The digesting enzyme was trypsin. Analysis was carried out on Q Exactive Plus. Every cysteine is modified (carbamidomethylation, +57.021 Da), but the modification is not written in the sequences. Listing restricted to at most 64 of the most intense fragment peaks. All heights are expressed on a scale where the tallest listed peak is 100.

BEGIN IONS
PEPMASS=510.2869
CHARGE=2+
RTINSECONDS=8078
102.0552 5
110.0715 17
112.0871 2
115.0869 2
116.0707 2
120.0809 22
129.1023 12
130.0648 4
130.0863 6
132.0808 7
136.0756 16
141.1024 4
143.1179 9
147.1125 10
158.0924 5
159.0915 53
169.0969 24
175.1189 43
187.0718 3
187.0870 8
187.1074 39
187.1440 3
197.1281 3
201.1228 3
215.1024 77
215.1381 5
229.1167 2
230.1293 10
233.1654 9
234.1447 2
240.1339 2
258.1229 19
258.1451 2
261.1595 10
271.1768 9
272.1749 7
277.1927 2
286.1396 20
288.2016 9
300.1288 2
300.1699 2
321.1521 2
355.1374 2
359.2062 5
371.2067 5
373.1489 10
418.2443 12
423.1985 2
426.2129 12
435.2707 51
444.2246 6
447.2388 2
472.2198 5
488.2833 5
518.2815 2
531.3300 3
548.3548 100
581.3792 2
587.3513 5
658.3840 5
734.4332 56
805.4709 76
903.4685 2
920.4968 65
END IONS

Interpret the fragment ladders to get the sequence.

The precursor has m/z 510.2869 and charge 2+, which gives a neutral mass of 1018.559 Da.

Stepping through the y ions from the C-terminus, beginning from water plus a proton (19.018):
y1 175.1189: +156.1011 = R
y2 288.2016: +113.0827 = L/I
y3 435.2707: +147.0691 = F
y4 548.3548: +113.0841 = L/I
y5 734.4332: +186.0784 = W
y6 805.4709: +71.0377 = A
y7 920.4968: +115.0259 = D
Gap from the last y ion to MH+: 99.07 = V

The b series is read from the N-terminus and starts from a proton (1.007):
b2 215.1024: +214.0951 = a gap consistent with D + V
b3 286.1396: +71.0372 = A
b4 472.2198: +186.0802 = W

The spectrum is assigned to VDAWIFIR, calculated mass 1018.560 Da. Telling L from I takes more than these masses.

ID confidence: secure
Explained peaks: 112.0871 -> imm. R-NH3, 120.0809 -> imm. F, 158.0924 -> y1-NH3, 159.0915 -> imm. W, 175.1189 -> y1, 187.0718 -> internal DA, 187.1074 -> a2, 215.1024 -> b2, 230.1293 -> internal AW-CO, 233.1654 -> internal IF-CO, 258.1229 -> internal AW, 258.1451 -> a3, 261.1595 -> internal IF, 271.1768 -> y2-NH3, 272.1749 -> internal WI-CO, 286.1396 -> b3, 288.2016 -> y2, 300.1699 -> internal WI, 359.2062 -> y5-NH3++, 371.2067 -> internal AWI, 373.1489 -> internal DAW, 418.2443 -> y3-NH3, 435.2707 -> y3, 444.2246 -> a4, 447.2388 -> internal WIF, 472.2198 -> b4, 531.3300 -> y4-NH3, 548.3548 -> y4, 734.4332 -> y5, 805.4709 -> y6, 903.4685 -> y7-NH3, 920.4968 -> y7